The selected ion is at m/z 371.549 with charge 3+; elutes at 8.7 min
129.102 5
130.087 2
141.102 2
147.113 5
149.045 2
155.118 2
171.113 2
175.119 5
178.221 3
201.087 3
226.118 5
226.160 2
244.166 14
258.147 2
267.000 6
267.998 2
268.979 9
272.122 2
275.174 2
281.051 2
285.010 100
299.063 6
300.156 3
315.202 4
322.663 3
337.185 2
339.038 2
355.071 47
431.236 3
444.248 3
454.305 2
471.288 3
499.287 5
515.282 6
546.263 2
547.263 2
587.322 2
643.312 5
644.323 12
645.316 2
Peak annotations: 147.11 -> y1 | 244.17 -> y2 | 315.20 -> y3 | 644.32 -> y6 | 322.66 -> y6^2+ | 129.10 -> y1-H2O | 130.09 -> y1-NH3
ID: KVQLDVDAPK [good, 90%]
Chemical formula: C49H85N13O16; Calculated mass: 1111.6237 Da; Matched intensity: 15%; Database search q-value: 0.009; From protein: Uncharacterized protein (I4F81_001031, A0ACC3BLS8)

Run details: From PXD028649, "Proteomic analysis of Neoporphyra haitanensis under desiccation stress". Sampled organism(s): Pyropia haitanensis. Sample details: material: thalli; treatment: desiccation to 5% relative water content. Protease: trypsin. The peptide ions were fragmented by HCD; the mass spectrometer was Orbitrap Fusion Lumos.